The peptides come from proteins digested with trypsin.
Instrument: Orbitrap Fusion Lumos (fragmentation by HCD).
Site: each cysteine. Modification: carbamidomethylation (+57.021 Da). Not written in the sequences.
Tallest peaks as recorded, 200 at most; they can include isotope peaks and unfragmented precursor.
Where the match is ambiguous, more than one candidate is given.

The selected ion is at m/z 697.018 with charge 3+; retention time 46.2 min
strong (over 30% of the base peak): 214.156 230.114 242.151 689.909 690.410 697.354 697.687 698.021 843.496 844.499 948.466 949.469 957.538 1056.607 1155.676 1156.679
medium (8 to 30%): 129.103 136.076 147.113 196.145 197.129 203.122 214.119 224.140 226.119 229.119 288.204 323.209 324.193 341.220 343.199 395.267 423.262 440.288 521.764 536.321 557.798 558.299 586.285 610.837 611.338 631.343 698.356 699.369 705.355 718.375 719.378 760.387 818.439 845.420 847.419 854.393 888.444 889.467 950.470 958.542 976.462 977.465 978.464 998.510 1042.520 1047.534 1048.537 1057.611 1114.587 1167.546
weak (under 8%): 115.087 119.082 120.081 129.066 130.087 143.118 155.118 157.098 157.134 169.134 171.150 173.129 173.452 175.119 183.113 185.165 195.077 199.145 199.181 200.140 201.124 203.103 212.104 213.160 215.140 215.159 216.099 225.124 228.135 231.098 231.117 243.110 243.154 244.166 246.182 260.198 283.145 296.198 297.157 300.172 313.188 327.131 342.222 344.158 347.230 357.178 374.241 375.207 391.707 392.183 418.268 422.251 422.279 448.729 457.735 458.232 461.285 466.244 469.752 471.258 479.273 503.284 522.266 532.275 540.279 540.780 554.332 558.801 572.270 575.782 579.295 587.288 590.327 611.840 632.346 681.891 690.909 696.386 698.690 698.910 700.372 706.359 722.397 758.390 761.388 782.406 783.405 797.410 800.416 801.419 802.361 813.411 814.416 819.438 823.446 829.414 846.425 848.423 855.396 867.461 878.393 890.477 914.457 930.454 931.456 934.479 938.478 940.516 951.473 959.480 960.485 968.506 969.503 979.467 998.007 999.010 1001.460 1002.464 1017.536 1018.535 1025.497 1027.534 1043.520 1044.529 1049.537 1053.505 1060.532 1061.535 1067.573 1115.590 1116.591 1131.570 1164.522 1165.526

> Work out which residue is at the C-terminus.
The residue is lysine (K).

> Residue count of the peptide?
Length: 18 residues.

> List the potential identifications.
TQIQDLTNQVTESQEQVK, almost certain, 99%

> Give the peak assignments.
  147.113 y1
  246.182 y2
  374.241 y3
  503.284 y4
  631.343 y5
  718.375 y6
  847.419 y7
  948.466 y8
  1047.534 y9
  230.114 b2
  343.199 b3
  471.258 b4
  586.285 b5
  699.369 b6
  800.416 b7
  914.457 b8
  1042.520 b9
  129.103 y1-18
  130.087 y1-17
  829.414 y7-18
  930.454 y8-18
  579.295 y10-18^2
  212.104 b2-18
  782.406 b7-18
  1025.497 b9-17
  344.158 internal TNQ
  357.178 internal IQD
  231.117 b2 iso1
  587.288 b5 iso1
  632.346 y5 iso1
  700.372 b6 iso1
  719.378 y6 iso1
  783.405 b7-18 iso1
  801.419 b7 iso1
  848.423 y7 iso1
  949.469 y8 iso1
  950.470 y8 iso2
  951.473 y8 iso3
  1043.520 b9 iso1
  1044.529 b9 iso2
  1048.537 y9 iso1
  1049.537 y9 iso2

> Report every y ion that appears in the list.
y1, y2, y3, y4, y5, y6, y7, y8 and y9.

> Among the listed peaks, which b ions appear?
b2, b3, b4, b5, b6, b7, b8 and b9.